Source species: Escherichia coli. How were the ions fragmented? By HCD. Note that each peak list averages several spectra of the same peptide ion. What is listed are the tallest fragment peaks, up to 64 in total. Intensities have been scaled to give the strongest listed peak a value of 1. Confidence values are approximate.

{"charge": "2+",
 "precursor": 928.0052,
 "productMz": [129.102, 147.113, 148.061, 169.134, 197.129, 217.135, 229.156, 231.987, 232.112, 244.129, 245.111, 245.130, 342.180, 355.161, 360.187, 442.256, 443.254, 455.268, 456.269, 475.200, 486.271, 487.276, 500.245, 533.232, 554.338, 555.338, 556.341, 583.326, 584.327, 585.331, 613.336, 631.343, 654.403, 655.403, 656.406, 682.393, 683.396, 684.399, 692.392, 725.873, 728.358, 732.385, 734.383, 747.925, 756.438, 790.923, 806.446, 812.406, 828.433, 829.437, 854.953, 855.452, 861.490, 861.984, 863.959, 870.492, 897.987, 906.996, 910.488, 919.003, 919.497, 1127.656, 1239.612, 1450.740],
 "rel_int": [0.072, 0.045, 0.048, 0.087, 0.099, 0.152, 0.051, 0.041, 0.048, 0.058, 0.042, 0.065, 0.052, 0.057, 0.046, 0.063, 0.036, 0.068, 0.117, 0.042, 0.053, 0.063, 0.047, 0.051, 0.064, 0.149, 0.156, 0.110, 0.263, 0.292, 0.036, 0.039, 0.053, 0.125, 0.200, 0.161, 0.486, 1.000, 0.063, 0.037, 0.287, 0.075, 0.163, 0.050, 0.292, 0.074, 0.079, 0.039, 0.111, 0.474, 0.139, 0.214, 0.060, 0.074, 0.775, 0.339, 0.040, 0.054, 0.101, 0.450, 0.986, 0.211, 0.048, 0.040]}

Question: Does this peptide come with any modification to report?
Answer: None to report.

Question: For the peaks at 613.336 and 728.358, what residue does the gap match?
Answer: The peaks are 115.022 apart, matching aspartate (D) with residue mass 115.027.

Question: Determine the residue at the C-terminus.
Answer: K = lysine.

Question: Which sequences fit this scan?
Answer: DLDRIDRNILNELQK
Est. probability: 99%

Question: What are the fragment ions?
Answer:
919.497 → precursor-NH3^2
919.003 → precursor-H2O^2
870.492 → y14^2
585.331 → a5
756.438 → y12^2
728.358 → b6
855.452 → b14^2+i
1127.656 → y9
734.383 → b12^2
854.953 → b14^2
861.984 → y14-NH3^2
790.923 → b13^2
129.102 → y1-H2O
455.268 → int NILN
861.490 → y14-H2O^2
747.925 → y12-NH3^2
500.245 → b4
147.113 → y1
1450.740 → b12-NH3
631.343 → y5
725.873 → b12-NH3^2
613.336 → b5

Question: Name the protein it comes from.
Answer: Leucine-responsive regulatory protein (lrp, P0ACJ0), residues 11 to 25.

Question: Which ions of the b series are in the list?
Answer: b4, b5, b6, b12, b13 and b14.

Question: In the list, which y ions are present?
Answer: y1, y5, y9, y12 and y14.